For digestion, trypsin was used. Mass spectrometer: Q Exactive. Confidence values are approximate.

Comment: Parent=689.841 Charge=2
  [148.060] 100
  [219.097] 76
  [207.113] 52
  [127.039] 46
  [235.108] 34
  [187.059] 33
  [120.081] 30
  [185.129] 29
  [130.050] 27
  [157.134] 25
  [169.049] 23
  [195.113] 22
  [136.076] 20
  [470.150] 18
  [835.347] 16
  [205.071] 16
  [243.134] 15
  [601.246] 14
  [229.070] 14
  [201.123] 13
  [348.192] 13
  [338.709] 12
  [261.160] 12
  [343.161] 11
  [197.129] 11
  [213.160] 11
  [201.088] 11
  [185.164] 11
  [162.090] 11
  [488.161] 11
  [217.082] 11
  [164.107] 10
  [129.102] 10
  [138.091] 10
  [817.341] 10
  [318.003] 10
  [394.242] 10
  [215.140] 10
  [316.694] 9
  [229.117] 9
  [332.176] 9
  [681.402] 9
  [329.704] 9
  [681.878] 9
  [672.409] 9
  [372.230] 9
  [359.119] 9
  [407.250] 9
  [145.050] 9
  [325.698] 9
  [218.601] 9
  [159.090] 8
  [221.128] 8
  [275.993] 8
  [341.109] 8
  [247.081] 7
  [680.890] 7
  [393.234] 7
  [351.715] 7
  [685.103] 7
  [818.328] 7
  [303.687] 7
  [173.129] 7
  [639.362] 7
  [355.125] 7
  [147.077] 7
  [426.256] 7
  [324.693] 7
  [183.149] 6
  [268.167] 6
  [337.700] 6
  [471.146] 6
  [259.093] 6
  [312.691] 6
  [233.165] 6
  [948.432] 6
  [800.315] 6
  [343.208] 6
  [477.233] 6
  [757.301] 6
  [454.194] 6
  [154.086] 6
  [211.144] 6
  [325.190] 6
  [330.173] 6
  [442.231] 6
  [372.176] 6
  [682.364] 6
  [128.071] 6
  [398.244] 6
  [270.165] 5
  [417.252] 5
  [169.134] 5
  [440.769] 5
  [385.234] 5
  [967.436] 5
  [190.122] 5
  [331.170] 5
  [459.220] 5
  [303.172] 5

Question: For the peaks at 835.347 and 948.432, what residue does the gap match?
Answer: Here the gap is 113.085, a match for leucine or isoleucine (L/I) with its residue mass of 113.084.

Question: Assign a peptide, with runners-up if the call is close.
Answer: SFIEENDLVLAE
P(correct): 99%

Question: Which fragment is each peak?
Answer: [(148.060, "y_1"), (219.097, "y_2"), (207.113, "a_2"), (235.108, "b_2"), (120.081, "immonium F"), (130.050, "y_1-H2O"), (835.347, "b_7"), (348.192, "b_3"), (343.161, "NDL internal"), (201.088, "y_2-H2O"), (488.161, "EEND internal"), (817.341, "b_7-H2O"), (359.119, "END internal"), (341.109, "END-H2O internal"), (948.432, "b_8"), (477.233, "b_4"), (442.231, "NDLV internal"), (372.176, "IEE internal"), (459.220, "b_4-H2O")]